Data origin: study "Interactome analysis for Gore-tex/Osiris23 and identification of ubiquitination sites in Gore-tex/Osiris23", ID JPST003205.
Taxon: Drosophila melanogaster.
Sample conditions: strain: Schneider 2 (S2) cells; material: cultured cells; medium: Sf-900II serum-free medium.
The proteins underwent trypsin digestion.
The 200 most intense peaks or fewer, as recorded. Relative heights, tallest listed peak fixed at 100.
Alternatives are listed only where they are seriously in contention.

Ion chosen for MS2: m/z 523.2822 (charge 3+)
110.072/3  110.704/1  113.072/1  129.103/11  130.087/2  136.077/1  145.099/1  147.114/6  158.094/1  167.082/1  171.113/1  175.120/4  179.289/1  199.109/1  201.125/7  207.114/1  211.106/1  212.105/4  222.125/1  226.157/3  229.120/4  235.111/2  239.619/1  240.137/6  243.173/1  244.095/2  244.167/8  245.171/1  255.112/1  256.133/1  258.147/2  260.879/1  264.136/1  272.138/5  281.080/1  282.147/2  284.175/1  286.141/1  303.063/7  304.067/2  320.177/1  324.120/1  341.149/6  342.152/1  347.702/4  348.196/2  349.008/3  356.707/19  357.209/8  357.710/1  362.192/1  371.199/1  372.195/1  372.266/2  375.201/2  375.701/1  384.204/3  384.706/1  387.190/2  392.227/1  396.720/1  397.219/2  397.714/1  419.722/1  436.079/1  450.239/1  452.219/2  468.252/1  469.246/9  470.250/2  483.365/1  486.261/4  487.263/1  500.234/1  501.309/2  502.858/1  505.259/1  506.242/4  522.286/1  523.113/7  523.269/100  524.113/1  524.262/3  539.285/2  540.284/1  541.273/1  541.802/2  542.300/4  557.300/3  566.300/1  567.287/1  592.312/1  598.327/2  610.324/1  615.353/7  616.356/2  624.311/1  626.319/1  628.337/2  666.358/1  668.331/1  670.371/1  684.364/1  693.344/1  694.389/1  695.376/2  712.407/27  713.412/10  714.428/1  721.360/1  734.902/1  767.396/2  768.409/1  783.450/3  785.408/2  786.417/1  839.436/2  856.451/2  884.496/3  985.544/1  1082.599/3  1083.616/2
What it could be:
- VEKEPTTAPNEKPK: 99%
Precursor mass error: -0.4 ppm; Backbone bonds with an ion: 12 of 13; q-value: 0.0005
Matched peaks: y6 712.407, y6^2+ 356.707, y1-H2O 129.103, y6 iso1 713.412, PNEK internal 469.246, y2 244.167, y6^2+ iso1 357.209, y5 615.353, a2 201.125, PNE internal 341.149, EK-H2O internal 240.137, y1 147.114, y6-H2O^2+ 347.702, b2 229.120, PN internal 212.105, b4 486.261, y10 1082.599, b7-H2O^2+ 384.204, y8 884.496, y7 783.450, y2-H2O 226.157, y10^2+ 541.802, y6-NH3 695.376, y6-NH3^2+ 348.196, y4 501.309, b7 785.408, EK internal 258.147, y3 372.266, b7-H2O 767.396, NE internal 244.095, y1-NH3 130.087, EKE internal 387.190, y5 iso1 616.356, b8 856.451, PNEK internal iso1 470.250, y5-NH3 598.327, b6-H2O 666.358, b7 iso1 786.417, PTTA internal 371.199, y6-H2O 694.389, y12^2+ 670.371, PT-CO internal 171.113, PT internal 199.109, NEK internal 372.195, b4 iso1 487.263, b4-H2O 468.252, y9 985.544, PNEKP internal 566.300, b8-H2O^2+ 419.722, b6 684.364, y2 iso1 245.171, y7^2+ 392.227, y13^2+ 734.902, b7-H2O^2+ iso1 384.706, PNE internal iso1 342.152, y6^2+ iso2 357.710, b2-H2O 211.106